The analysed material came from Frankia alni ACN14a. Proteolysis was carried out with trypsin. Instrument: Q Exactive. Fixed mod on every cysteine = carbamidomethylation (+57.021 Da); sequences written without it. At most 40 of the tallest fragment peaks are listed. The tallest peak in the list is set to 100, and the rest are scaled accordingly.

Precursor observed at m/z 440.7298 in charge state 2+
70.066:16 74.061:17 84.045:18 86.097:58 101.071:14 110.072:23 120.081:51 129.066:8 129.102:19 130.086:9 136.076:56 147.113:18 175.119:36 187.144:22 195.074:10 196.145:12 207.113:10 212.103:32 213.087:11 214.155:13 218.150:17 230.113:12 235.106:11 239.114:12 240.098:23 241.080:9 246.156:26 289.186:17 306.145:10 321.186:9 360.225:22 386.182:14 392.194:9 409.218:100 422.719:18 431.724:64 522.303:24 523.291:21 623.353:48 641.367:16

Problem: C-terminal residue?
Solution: Arginine (R)

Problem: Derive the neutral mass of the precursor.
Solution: 879.445 Da, the result of (m/z minus 1.00728) times 2.

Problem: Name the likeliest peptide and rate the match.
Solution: QETIYAR [very strong]

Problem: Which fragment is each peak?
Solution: {"Imm-T": 74.061, "Imm-E-H2O": 84.045, "Imm-L/I": 86.097, "a1": 101.071, "Imm-Y": 136.076, "y1": 175.119, "int(YA-CO)": 207.113, "a2": 230.113, "int(YA)": 235.106, "b2-H2O": 240.098, "b2-NH3": 241.080, "y2": 246.156, "y3-NH3": 392.194, "y3": 409.218, "precursor-H2O++": 431.724, "y4": 522.303, "y5": 623.353}
Further peaks fit a co-eluting peptide: FTHPGTSAYAAAK, charge 3, m/z 441.22; its peaks: y1 147.113, y2 218.150, y3 289.186, y4 360.225, b3 386.182, y5 523.291